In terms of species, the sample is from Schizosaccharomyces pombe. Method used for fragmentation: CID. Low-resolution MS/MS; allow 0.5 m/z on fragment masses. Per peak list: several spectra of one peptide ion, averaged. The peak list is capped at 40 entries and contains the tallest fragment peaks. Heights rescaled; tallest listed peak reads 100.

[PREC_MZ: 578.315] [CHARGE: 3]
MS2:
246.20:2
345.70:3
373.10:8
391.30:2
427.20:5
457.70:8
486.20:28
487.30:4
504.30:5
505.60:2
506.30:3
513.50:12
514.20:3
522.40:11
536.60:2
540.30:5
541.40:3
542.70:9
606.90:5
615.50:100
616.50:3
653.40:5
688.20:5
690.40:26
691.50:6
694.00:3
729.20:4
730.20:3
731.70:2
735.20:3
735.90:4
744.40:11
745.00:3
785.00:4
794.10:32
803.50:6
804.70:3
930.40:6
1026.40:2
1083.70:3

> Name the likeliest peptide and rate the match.
EFNLPSNQLLAM[+15.9949]LVK
Certainty: secure

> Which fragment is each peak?
246.20	y2
345.70	y6^2
373.10	b3-H2O
486.20	b4-H2O
504.30	b4
506.30	y4
513.50	b9-H2O^2
522.40	b9^2
615.50	y11^2
690.40	y6
691.50	y6+i
744.40	b13^2
785.00	b14-H2O^2
794.10	b14^2
803.50	y7
930.40	b8
1026.40	b9-NH3

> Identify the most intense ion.
What appears at m/z 615.50 is y11^2, namely the last 11 residues (PSNQLLAMLVK), charge 2+.

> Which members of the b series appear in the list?
b4, b8, b9, b13 and b14.

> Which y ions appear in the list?
y2, y4, y6, y7 and y11.

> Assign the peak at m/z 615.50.
The signal at m/z 615.50 corresponds to y11^2, namely the last 11 residues (PSNQLLAMLVK), charge 2+.